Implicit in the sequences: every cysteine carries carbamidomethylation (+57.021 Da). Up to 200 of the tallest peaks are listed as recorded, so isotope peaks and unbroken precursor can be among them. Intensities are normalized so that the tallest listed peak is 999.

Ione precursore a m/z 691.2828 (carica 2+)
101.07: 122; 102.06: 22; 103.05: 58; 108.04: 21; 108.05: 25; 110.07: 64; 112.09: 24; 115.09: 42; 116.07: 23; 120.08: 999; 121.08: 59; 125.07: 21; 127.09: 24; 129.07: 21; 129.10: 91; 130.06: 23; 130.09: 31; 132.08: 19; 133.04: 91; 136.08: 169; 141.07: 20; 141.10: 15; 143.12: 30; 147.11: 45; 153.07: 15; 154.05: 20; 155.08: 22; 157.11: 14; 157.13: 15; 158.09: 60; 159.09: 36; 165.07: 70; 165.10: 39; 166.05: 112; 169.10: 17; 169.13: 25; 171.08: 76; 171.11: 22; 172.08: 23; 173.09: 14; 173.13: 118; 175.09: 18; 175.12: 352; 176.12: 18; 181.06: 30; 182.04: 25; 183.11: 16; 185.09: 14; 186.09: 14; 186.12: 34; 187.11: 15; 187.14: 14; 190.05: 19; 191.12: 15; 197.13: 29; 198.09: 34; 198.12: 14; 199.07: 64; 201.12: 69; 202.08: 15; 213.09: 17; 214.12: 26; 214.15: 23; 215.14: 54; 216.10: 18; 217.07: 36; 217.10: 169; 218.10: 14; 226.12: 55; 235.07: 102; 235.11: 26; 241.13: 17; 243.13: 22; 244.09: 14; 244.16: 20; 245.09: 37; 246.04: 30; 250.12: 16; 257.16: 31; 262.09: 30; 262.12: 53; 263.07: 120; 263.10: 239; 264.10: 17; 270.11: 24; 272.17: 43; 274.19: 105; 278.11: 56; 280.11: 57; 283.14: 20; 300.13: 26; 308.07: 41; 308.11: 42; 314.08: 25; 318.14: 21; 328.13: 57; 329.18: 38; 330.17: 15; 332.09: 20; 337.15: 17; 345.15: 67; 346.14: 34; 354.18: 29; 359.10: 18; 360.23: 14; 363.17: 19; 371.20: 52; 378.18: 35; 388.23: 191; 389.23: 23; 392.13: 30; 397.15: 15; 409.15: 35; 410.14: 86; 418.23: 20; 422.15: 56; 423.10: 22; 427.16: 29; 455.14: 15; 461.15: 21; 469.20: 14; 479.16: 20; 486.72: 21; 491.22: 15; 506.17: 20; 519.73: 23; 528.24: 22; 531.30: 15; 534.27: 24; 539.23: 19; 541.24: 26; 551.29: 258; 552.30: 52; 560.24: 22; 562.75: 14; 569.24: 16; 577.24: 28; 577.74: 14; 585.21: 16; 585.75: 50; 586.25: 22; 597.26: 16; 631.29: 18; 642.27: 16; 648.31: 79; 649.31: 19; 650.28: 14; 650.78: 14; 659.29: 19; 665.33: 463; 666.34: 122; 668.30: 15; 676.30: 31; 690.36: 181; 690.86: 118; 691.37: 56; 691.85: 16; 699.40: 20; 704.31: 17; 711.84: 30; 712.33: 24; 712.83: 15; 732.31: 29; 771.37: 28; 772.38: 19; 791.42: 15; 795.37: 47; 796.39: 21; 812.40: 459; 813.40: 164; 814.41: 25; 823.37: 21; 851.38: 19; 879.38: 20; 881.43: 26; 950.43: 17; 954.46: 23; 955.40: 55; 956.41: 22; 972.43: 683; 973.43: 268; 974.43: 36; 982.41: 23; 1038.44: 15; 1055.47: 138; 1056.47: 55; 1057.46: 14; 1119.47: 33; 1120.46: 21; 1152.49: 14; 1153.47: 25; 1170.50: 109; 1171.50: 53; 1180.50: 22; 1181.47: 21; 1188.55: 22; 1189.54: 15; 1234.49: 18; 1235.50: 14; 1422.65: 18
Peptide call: FN[+0.9840]M[+15.9949]CFNYNVR
Confidence: 0.98
Elemental formula: C60H84N16O18S2
Precursor error: -5.8 ppm
Intensity explained: 61%
Taxon: Homo sapiens
Precursor neutral mass: 1380.551 Da
What each peak is: y1 175.12 | y2 274.19 | y3 388.23 | y4 551.29 | y5 665.33 | y6 812.40 | y7 972.43 | y7²⁺ 486.72 | y8 1119.47 | y8²⁺ 560.24 | y9 1234.49 | b2 263.10 | b3 410.14 | y1-H2O 157.11 | y1-NH3 158.09 | y2-NH3 257.16 | y3-NH3 371.20 | y5-NH3 648.31 | y6-NH3 795.37 | y7-NH3 955.40 | y8-CH4SO 1055.47 | y8-CH4SO²⁺ 528.24 | y9-CH4SO 1170.50 | b2-H2O 245.09 | b3-CH4SO 346.14 | b3-H2O 392.13 | b4-CH4SO 506.17 | a2 235.11 | prec-CH4SO²⁺ 659.29 | internal NV-CO 186.12 | internal NV 214.12 | internal N[+0.9840]M[+15.9949]-CO 235.07 | internal NY-CO 250.12 | internal FN 262.12 | internal N[+0.9840]M[+15.9949] 263.07 | internal NY 278.11 | internal CF-CO 280.11 | internal M[+15.9949]C 308.07 | internal CF 308.11 | internal CFN 422.15 | internal N[+0.9840]M[+15.9949]C 423.10 | internal M[+15.9949]CF 455.14 | internal NYNV 491.22 | internal FNYN 539.23 | internal CFNY 585.21 | imm(R-NH3) 112.09 | imm(F) 120.08 | imm(C(cam)) 133.04 | imm(Y) 136.08 | imm(F) isotope 121.08 | y1 isotope 176.12 | b2 isotope 264.10 | y3 isotope 389.23 | y4 isotope 552.30 | y5-NH3 isotope 649.31 | y5 isotope 666.34 | y6 isotope 813.40 | y6 2nd isotope 814.41 | y7-NH3 isotope 956.41 | y7 isotope 973.43 | y7 2nd isotope 974.43 | y8-CH4SO isotope 1056.47 | y8-CH4SO 2nd isotope 1057.46 | y9-CH4SO isotope 1171.50 | y9 isotope 1235.50

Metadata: Species listed for the study: Mycobacterium tuberculosis and Homo sapiens. Recorded for this sample: extract: FASP tryptic digest. The proteins had been digested by trypsin. For these measurements the instrument was Q Exactive and fragmentation was done by HCD.